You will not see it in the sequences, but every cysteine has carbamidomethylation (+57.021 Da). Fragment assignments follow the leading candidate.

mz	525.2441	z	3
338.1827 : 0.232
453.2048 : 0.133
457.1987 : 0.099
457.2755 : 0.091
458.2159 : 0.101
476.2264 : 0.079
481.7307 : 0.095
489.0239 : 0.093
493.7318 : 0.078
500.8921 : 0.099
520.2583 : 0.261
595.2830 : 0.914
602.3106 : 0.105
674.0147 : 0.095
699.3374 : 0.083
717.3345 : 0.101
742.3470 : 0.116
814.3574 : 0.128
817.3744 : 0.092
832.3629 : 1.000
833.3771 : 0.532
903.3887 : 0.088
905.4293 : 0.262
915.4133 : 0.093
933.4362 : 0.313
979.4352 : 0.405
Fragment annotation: y2 at 338.18; y3 at 453.20; y5 at 595.28; y6 at 742.35; b6 at 602.31; b7 at 717.33; b8 at 832.36; b9 at 979.44; b7-H2O at 699.34; b8-H2O at 814.36
Proposed peptide: KLEGSSDDFAADYR, 90%
Modified residues: none; Error: +3.1 ppm; Matched intensity: 57%; Backbone bonds with an ion: 6 of 13; Measured neutral mass: 1572.710 Da

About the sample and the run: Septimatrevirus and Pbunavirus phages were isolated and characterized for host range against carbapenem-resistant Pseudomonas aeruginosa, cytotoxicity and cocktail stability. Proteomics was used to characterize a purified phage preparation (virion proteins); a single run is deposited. Cleavage enzyme: trypsin. Acquired on timsTOF HT.